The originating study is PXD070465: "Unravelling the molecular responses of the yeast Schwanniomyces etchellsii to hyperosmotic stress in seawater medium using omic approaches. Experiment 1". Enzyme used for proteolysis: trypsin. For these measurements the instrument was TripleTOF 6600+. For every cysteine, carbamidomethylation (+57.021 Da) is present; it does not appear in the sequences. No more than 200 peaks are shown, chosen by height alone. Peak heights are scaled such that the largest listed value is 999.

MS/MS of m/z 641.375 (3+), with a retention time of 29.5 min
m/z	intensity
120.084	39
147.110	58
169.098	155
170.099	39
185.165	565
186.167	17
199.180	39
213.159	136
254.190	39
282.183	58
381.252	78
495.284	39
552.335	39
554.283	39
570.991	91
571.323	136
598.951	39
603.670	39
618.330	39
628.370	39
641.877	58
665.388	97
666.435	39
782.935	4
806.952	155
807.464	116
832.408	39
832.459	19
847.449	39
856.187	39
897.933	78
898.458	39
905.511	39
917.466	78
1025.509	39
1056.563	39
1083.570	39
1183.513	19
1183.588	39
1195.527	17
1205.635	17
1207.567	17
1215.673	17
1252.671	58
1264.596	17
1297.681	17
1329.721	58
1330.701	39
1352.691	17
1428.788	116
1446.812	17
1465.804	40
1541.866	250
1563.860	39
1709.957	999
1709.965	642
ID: IVPALVNGLKDEQWIVK [0.99]
Formula: C90H148N22O24 | Calculated monoisotopic mass: 1921.1037 Da | Intensity explained: 59% | Bond coverage: 9 of 16 | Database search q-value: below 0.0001
Identified fragments: 147.11 y1; 169.10 int PA; 170.10 int PA+i; 185.17 a2; 186.17 a2+i; 213.16 b2; 282.18 int PAL; 381.25 b4; 552.34 b11-NH3²⁺; 571.32 y9-NH3²⁺; 806.95 y14²⁺; 917.47 y7; 1215.67 y10; 1329.72 y11; 1428.79 y12; 1541.87 y13; 1563.86 b14; 1709.96 y15